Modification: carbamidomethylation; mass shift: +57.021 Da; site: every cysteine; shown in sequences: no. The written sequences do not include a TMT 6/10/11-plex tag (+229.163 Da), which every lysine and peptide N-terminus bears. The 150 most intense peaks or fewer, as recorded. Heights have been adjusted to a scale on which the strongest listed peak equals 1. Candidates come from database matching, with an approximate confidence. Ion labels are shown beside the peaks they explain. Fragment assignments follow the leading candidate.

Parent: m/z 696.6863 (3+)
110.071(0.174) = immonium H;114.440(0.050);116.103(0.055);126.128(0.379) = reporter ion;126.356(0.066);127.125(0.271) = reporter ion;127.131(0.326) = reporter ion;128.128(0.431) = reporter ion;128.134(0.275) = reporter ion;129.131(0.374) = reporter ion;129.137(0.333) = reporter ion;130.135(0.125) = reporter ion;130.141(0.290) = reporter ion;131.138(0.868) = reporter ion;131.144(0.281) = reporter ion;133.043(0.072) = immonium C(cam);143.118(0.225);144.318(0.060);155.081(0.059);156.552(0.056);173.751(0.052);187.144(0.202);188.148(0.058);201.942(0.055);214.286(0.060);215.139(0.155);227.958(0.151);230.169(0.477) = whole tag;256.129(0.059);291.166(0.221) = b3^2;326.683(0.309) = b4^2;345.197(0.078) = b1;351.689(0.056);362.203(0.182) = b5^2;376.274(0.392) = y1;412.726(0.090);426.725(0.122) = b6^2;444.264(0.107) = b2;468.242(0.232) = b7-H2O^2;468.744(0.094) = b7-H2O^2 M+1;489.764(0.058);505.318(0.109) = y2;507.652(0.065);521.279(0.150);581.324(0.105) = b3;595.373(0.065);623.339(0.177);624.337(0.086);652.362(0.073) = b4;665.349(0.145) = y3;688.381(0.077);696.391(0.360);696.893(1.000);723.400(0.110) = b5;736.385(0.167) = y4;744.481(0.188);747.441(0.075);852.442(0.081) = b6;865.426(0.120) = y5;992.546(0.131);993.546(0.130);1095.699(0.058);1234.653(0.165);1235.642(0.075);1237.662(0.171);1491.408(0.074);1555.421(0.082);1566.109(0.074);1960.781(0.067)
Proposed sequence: DVHAAETAQAEACEK [99%]
Mods: only the fixed ones | Calculated monoisotopic mass: 2087.0359 Da | Error: +0.6 ppm | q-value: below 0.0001 | Species: Drosophila melanogaster | Order not fixed by the main ion series: T7-A10

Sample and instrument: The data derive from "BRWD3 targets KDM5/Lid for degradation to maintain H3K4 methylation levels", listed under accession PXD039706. Taxonomy: Drosophila melanogaster. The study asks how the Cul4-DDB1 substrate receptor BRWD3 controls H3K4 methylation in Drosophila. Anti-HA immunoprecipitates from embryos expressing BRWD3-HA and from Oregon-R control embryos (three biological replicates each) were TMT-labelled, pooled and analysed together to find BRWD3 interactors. Sample details: material: embryos; time: 18-24 h after egg laying; extract: anti-HA immunoprecipitation; mixed conditions: BRWD3-HA IP and Oregon-R control IP, 3 replicates each. Protein cleavage by trypsin. These are HCD spectra acquired on Orbitrap Fusion.